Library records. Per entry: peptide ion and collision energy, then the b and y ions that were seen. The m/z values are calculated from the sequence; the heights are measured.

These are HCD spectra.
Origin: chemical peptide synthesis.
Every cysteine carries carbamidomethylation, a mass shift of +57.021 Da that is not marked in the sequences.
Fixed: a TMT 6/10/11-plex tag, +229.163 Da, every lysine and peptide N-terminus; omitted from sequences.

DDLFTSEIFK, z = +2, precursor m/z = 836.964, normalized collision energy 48
345.197:280 [b1] 376.276:170 [y1] 460.224:999 [b2] 523.344:110 [y2] 573.308:210 [b3] 636.428:30 [y3] 720.377:110 [b4] 821.424:40 [b5] 852.503:20 [y5] 908.456:30 [b6]
953.551:10 [y6] 1037.499:40 [b7]

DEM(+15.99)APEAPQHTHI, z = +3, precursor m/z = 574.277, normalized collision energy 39
132.102:30 [y1] 254.137:10 [y4++] 269.161:360 [y2] 345.197:250 [b1] 366.693:220 [y6++] 370.208:180 [y3] 402.212:50 [y7++] 474.240:999 [b2] 507.267:250 [y4] 515.259:50 [y9++]
621.275:959 [b3] 635.326:50 [y5] 692.312:949 [b4] 732.379:370 [y6] 789.365:10 [b5] 803.416:130 [y7] 918.408:120 [b6] 932.458:40 [y8] 989.445:40 [b7] 1029.511:70 [y9]

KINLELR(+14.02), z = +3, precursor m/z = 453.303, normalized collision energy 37
189.135:919 [y1] 294.218:270 [b1++] 302.219:999 [y2] 350.760:130 [b2++] 407.781:759 [b3++] 431.261:60 [y3] 464.323:260 [b4++] 528.845:549 [b5++] 544.345:70 [y4] 585.387:70 [b6++]
587.428:40 [b1] 658.388:110 [y5] 771.472:100 [y6] 814.555:20 [b3]

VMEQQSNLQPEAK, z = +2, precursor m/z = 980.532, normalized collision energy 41
329.239:709 [b1] 376.276:380 [y1] 447.313:470 [y2] 460.279:460 [b2] 576.355:90 [y3] 589.322:579 [b3] 673.408:999 [y4] 717.380:380 [b4] 801.467:60 [y5] 845.439:240 [b5]
932.471:170 [b6] 1046.514:330 [b7] 1115.626:40 [y8] 1159.598:120 [b8] 1243.684:10 [y9] 1287.656:70 [b9]

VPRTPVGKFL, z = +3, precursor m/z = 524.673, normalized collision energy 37
132.102:60 [y1] 279.170:140 [y2] 291.700:619 [b3++] 329.239:999 [b1] 342.224:210 [b4++] 426.291:160 [b2] 440.284:60 [b6++] 445.289:230 [y6++] 468.795:100 [b7++] 495.813:50 [y7++]
573.863:20 [y8++] 622.390:899 [y9++] 636.428:100 [y3] 647.424:30 [b8++] 683.440:30 [b4] 693.450:889 [y4] 792.518:190 [y5] 889.571:440 [y6] 936.583:30 [b7] 990.619:110 [y7]

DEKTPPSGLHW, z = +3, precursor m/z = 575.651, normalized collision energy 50
205.097:130 [y1] 342.156:400 [y2] 345.197:999 [b1] 416.252:460 [b3++] 466.776:959 [b4++] 474.240:470 [b2] 515.303:220 [b5++] 563.829:110 [b6++] 607.345:320 [b7++] 635.856:260 [b8++]
831.498:150 [b3] 932.545:110 [b4]

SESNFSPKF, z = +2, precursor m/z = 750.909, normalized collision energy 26
317.202:180 [b1] 446.245:390 [b2] 523.344:50 [y2] 533.277:120 [b3] 620.397:889 [y3] 647.320:310 [b4] 668.369:999 [b8++] 707.429:470 [y4] 794.388:370 [b5] 854.497:190 [y5]
881.420:669 [b6] 968.540:110 [y6] 1055.572:320 [y7] 1184.615:160 [y8]

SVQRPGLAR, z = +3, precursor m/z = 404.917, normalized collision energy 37
175.119:539 [y1] 246.156:70 [y2] 257.161:110 [y5++] 317.202:310 [b1] 335.211:30 [y6++] 350.719:110 [b4++] 359.240:40 [y3] 399.241:70 [y7++] 416.262:589 [y4] 427.756:130 [b6++]
448.775:30 [y8++] 484.298:110 [b7++] 513.314:999 [y5] 519.817:90 [b8++] 544.329:190 [b3] 854.505:70 [b6]

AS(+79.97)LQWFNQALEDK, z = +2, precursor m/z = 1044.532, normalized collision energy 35
301.207:290 [b1] 376.276:999 [y1] 468.206:90 [b2] 491.303:270 [y2] 581.290:20 [b3] 620.345:220 [y3] 709.348:140 [b4] 733.429:190 [y4] 804.466:170 [y5] 895.428:40 [b5]
932.525:70 [y6] 1042.496:30 [b6] 1046.568:160 [y7] 1156.539:20 [b7] 1193.636:150 [y8] 1355.635:10 [b9] 1379.716:130 [y9] 1507.774:50 [y10] 1620.858:40 [y11] 1712.788:10 [b12]

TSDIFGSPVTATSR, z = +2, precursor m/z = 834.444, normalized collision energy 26
175.119:150 [y1] 262.151:40 [y2] 331.218:210 [b1] 363.199:40 [y3] 418.250:90 [b2] 434.236:40 [y4] 533.277:999 [b3] 535.283:50 [y5] 646.361:260 [b4] 731.405:150 [y7]
793.429:190 [b5] 818.437:60 [y8] 850.451:70 [b6] 875.458:180 [y9] 937.483:200 [b7] 1022.527:200 [y10] 1133.604:60 [b9] 1135.611:370 [y11] 1234.652:30 [b10] 1250.638:50 [y12]
1305.689:30 [b11] 1337.670:110 [y13] 1406.736:10 [b12]

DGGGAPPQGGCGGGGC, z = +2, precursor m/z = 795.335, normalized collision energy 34
179.048:260 [y1] 236.070:130 [y2] 293.091:90 [y3] 345.197:90 [b1] 350.113:50 [y4] 407.134:90 [y5] 459.240:30 [b3] 516.262:290 [b4] 567.165:50 [y6] 587.299:999 [b5]
624.186:30 [y7] 681.208:50 [y8] 684.351:90 [b6] 906.319:120 [y10] 909.463:150 [b8] 966.484:20 [b9] 1003.372:430 [y11] 1023.506:50 [b10] 1183.536:40 [b11] 1297.579:30 [b13]